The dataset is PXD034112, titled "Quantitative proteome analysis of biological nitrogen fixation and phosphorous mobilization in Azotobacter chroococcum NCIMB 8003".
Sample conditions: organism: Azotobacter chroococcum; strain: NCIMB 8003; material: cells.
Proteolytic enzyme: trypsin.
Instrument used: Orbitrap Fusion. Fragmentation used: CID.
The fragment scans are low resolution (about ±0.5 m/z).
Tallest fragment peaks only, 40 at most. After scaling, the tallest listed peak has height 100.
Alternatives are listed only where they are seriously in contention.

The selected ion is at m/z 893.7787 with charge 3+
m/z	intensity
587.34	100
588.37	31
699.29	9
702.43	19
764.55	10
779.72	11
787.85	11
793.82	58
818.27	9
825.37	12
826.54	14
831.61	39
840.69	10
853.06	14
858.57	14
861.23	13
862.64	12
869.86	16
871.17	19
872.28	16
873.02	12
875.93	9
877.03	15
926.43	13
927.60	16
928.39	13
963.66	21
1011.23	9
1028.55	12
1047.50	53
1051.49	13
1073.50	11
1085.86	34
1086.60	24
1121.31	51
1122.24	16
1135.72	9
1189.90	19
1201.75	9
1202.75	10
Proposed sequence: TSLHADEALLTYYQFSHDPFAPR (prob. 99%)
Molecular formula: C123H175N31O37
Precursor error: +14.1 ppm
Matched intensity: 53%
Ions assigned:
587.34  y(5)
793.82  y(20)+++
1121.31  y(19)++
1085.86  y(18)++
588.37  y(5) isotope
1086.60  b(19)-H2O++
963.66  y(16)++
702.43  y(6)
1189.90  y(20)++
926.43  y(8)
1051.49  b(10)
825.37  b(8)
1073.50  y(9)
764.55  y(12)++
1201.75  y(10)